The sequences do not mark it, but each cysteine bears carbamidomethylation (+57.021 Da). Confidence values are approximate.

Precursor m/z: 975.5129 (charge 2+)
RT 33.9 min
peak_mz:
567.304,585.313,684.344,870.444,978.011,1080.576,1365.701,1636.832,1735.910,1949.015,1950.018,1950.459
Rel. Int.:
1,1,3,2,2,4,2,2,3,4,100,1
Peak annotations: {"y6": 684.34, "y13": 1365.70, "y16": 1636.83, "y17": 1735.91, "b6": 585.31, "b9": 870.44, "b11": 1080.58, "b6-H2O": 567.30}
Hits:
1. DVVGTLVDAPLSVHTDGVR | 0.90
Chemical formula: C84H140N24O29
Monoisotopic mass: 1949.0218 Da
Precursor error: -5.4 ppm
Share of listed intensity explained: 14%
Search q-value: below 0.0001
Order not shown by the fragments: D1-V2, G4-L6, V7-A9, P10-L11, S12-V13, H14-R19

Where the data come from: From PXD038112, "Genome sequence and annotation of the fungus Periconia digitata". Sample origin: Periconia digitata. Sample conditions: strain: Y3 (CNCM I-4278); material: mycelium. The digesting enzyme was trypsin. Recorded on timsTOF Pro.